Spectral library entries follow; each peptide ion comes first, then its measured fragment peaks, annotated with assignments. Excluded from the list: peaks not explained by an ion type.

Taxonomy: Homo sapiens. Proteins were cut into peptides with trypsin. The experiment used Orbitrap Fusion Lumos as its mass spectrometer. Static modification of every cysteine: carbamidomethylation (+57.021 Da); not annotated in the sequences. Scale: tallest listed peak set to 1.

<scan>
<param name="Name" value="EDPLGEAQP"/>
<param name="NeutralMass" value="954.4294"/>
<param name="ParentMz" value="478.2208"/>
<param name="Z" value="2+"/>
<mz_values>101.070 116.070 226.118 227.102 245.076 258.108 268.165 298.139 324.119 342.130 397.208 437.204 455.210 468.244 494.225 512.233 596.303 623.263 641.277 694.315 712.315 840.380</mz_values>
<intensity_values>0.12 1.00 0.07 0.27 0.06 0.05 0.11 0.05 0.15 0.07 0.22 0.14 0.05 0.11 0.09 0.07 0.13 0.05 0.26 0.05 0.13 0.06</intensity_values>
<ann>"imm. Q" "y1" "y2-H2O" "y2-NH3" "b2" "internal GEA" "internal PLG" "y3-NH3" "b3-H2O" "b3" "internal PLGE" "b4-H2O" "b4" "internal PLGEA" "b5-H2O" "b5" "y6-H2O" "b6-H2O" "b6" "b7-H2O" "b7" "b8"</ann>
</scan>
Confidence: 99%

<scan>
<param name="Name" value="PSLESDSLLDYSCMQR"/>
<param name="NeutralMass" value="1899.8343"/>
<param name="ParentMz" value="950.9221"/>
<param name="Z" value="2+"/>
<mz_values>175.120 185.091 280.162 681.282 844.345 959.369 1072.454 1185.526 1272.572 1387.615</mz_values>
<intensity_values>0.63 0.54 0.40 0.54 0.65 0.68 0.97 0.48 1.00 0.70</intensity_values>
<ann>"y1" "b2" "b3-H2O" "y5" "y6" "y7" "y8" "y9" "y10" "y11"</ann>
</scan>
Confidence: 99%

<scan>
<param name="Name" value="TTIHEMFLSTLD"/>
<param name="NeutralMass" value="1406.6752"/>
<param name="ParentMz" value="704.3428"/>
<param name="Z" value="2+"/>
<mz_values>247.128 453.243 582.291 713.326 860.395 1042.500</mz_values>
<intensity_values>0.48 0.34 0.36 0.49 1.00 0.37</intensity_values>
<ann>"y2" "b4" "b5" "b6" "b7" "b9-H2O"</ann>
</scan>
Confidence: 99%